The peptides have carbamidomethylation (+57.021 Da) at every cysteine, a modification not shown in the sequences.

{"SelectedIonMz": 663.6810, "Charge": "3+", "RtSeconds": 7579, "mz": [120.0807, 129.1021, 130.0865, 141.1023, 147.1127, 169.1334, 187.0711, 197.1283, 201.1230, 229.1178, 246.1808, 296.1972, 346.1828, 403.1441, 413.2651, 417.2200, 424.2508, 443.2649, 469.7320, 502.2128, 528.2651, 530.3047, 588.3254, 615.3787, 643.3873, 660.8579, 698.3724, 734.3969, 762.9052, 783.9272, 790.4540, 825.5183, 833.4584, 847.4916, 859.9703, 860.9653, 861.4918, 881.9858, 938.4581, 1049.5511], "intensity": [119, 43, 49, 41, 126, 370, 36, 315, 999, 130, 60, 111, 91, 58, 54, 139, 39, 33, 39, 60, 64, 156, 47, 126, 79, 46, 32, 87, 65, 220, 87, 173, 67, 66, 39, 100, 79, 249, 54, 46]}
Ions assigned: 346.1828 y3; 417.2200 y4; 530.3047 y5; 643.3873 y6; 790.4540 y7; 861.4918 y8; 187.0711 b2; 403.1441 b4; 502.2128 b5; 120.0807 Imm-F
Putative peptide: ADTDVPTLTDVAFILAGNR, 0.99
Modified residues: none | Elemental formula: C87H141N23O30 | Calculated monoisotopic mass: 1988.0215 Da | Mass error: -0.2 ppm | Order not shown by the fragments: A1-D2, T3-D4, P6-V11, G17-R19

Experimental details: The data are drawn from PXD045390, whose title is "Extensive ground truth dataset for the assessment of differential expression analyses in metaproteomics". Protein digestion was performed with trypsin. Data were collected with HCD fragmentation on Orbitrap Exploris 480.